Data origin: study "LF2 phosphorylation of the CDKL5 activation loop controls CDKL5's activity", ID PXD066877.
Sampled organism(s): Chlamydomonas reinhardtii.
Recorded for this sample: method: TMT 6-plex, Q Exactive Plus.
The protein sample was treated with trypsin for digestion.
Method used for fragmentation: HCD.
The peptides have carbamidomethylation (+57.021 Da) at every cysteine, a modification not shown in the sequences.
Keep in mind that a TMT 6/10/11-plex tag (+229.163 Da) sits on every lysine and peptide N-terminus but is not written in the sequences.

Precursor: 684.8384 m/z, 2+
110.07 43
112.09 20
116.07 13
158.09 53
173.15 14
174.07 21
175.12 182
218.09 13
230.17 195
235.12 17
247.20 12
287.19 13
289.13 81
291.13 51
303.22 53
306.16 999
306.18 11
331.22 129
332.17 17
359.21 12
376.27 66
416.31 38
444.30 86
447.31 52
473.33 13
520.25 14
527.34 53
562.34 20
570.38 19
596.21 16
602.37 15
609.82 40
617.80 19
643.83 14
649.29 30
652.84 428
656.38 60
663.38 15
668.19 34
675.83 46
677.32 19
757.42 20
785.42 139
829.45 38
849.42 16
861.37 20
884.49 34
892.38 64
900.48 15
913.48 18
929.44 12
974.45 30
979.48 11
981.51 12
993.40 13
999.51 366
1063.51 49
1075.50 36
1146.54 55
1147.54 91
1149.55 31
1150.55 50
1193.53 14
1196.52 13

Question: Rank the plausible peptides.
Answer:
1. TLM(+15.99)EEVDMR | secure, 99%

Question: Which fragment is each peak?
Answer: 112.09 = immonium R-NH3; 158.09 = y1-NH3; 175.12 = y1; 230.17 = cleaved tag; 289.13 = y2-NH3; 303.22 = a1; 306.16 = y2; 331.22 = b1; 416.31 = a2; 444.30 = b2; 520.25 = y4; 527.34 = b3-CH4SO; 649.29 = y5; 652.84 = parent-CH4SO^2+; 656.38 = b4-CH4SO; 675.83 = parent-H2O^2+; 785.42 = b5-CH4SO; 849.42 = b5; 861.37 = y7-CH4SO; 884.49 = b6-CH4SO; 974.45 = y8-CH4SO; 999.51 = b7-CH4SO; 1063.51 = b7